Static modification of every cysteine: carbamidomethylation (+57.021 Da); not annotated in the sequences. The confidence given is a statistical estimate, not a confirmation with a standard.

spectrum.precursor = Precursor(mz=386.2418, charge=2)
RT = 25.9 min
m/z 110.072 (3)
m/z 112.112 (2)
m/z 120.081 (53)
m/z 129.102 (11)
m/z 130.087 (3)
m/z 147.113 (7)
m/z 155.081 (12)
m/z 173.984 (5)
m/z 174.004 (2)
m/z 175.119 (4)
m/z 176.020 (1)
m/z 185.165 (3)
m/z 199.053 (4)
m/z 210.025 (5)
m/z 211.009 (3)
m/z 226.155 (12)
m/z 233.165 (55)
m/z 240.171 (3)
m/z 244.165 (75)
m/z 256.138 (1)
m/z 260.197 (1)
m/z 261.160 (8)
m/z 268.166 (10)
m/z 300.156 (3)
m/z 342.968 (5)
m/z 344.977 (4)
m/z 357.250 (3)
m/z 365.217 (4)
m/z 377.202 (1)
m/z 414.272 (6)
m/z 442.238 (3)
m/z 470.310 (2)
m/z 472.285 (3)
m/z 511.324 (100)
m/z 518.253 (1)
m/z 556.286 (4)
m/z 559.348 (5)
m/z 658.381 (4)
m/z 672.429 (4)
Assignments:
147.113	y1 +K
244.165	y2 +P
357.250	y3 +I
414.272	y4 +G
511.324	y5 +P
261.160	b2 +LF
129.102	y1-H2O
130.087	y1-NH3
226.155	y2-H2O
233.165	a2
155.081	int(PG)
268.166	int(PGI)
365.217	int(PGIP)
120.081	immonium F
Candidate: LFPGIPK
Certainty: 99%
Other possibilities: none found
Molecular formula: C39H62N8O8
Precursor mass error: -0.0 ppm
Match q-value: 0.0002
Protein: ABC transporter, ATPbinding domain containing protein (ACA1_037080, L8H021)
Residues: 174-180
Taxon: Acanthamoeba castellanii
Precursor neutral mass: 770.469 Da
Residues whose order the peaks leave open: L1-F2

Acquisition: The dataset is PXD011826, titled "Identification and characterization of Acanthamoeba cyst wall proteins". Derived from Acanthamoeba castellanii str. Neff. The sample: strain: Neff; material: purified mature cyst walls. Proteins were proteolysed with trypsin.